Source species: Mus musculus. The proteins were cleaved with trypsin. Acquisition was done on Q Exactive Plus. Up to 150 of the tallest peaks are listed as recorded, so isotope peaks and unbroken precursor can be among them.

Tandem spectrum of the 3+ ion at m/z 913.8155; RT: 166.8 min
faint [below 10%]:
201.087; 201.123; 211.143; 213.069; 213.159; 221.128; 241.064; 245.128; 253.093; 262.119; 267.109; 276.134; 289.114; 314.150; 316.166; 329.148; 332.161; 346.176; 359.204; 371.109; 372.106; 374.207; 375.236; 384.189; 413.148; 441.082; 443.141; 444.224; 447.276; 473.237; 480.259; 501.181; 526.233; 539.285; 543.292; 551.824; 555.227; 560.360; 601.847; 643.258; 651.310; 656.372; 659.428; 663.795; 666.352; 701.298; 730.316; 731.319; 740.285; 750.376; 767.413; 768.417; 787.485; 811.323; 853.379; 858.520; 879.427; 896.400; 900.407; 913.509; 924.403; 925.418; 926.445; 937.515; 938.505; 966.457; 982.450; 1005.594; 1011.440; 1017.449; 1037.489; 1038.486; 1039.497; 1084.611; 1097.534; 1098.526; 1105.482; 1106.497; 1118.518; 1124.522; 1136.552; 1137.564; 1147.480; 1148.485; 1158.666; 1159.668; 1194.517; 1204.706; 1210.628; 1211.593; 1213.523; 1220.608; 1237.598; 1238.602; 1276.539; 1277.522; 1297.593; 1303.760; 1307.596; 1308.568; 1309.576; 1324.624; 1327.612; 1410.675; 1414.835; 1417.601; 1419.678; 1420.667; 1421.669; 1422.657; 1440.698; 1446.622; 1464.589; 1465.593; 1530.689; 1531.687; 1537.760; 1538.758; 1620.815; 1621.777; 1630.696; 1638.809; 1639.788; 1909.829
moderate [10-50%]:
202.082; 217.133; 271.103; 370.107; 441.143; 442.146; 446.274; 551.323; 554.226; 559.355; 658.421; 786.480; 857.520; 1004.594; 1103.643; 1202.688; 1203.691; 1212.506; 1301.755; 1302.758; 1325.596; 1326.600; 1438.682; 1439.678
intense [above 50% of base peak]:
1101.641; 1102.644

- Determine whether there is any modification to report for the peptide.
  No, none to report.

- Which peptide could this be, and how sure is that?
  NSSIASDIHGDDLIVTPFAQVLASLR (99%)

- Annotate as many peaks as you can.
  y10 1101.641
y10 iso1 1102.644
y11 1202.688
b13 1325.596
y12 1301.755
y8 857.520
b14 1438.682
y11 iso1 1203.691
b13 iso1 1326.600
y5 559.355
y7 786.480
y10 iso2 1103.643
y12 iso1 1302.758
b12 1212.506
b2 202.082
y9 1004.594
b14 iso1 1439.678
y6 658.421
b3-H2O 271.103
internal PF-CO 217.133
y10++ 551.323
y4 446.274
internal PF 245.128
b15 1537.760
b15 iso1 1538.758
y8 iso1 858.520
b4-H2O 384.189
internal SI 201.123
y3 375.236
b13 iso2 1327.612
b16-NH3 1621.777
internal PFA 316.166
y7 iso1 787.485
b16 1638.809
y9 iso1 1005.594
internal PFAQ 444.224
y10++ iso1 551.824
y5 iso1 560.360
y12 iso2 1303.760
b3 289.114
y6 iso1 659.428
internal PFAQV 543.292
y10-NH3 1084.611
b13-NH3 1308.568
b5 473.237
y13 1414.835
y11++ 601.847
a14 1410.675
y4 iso1 447.276
internal PFAQVL 656.372
internal IV 213.159
b14-NH3 1421.669
a13 1297.593
b13-NH3 iso1 1309.576
b10 982.450
b13-H2O 1307.596
internal TPF 346.176